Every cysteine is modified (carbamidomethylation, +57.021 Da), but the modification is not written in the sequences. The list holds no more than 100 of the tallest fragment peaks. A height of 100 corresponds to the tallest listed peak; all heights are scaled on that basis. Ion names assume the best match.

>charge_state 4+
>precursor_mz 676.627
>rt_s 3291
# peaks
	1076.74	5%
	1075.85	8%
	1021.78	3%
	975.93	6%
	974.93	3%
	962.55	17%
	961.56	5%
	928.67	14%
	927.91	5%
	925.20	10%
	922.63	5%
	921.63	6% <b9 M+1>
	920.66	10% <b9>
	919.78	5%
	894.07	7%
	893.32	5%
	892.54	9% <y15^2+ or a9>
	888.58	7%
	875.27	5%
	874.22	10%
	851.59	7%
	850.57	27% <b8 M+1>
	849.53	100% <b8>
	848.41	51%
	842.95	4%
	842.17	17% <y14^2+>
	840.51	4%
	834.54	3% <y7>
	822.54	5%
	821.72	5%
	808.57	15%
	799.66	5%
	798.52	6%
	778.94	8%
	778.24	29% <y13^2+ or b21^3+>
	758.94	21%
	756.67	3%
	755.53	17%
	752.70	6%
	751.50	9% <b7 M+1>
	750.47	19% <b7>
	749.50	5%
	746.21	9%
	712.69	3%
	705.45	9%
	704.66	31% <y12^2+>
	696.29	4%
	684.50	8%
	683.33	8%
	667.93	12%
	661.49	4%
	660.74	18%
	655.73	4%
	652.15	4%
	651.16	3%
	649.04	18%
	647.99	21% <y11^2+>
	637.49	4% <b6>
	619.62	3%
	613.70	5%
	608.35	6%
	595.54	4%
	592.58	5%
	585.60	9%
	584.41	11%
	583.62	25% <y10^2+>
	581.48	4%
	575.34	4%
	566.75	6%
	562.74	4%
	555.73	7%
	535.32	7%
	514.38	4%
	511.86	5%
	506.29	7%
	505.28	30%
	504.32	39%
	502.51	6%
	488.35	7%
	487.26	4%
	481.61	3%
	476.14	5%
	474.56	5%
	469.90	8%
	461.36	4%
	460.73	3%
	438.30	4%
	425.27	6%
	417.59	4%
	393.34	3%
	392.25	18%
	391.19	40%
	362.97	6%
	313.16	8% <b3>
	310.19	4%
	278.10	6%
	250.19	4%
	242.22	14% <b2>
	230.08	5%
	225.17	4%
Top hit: LQAKPVIVATQM(ox)LESMIHAPRPTR (98%)
Elemental formula: C118H203N35O33S2
Explained intensity: 32%
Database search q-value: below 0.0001

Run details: Sample: Cutibacterium granulosum DSM 20700. The digest was prepared with trypsin. Spectra were acquired by CID fragmentation; the instrument was Orbitrap Fusion Lumos. Fragment m/z values are accurate only to about 0.5.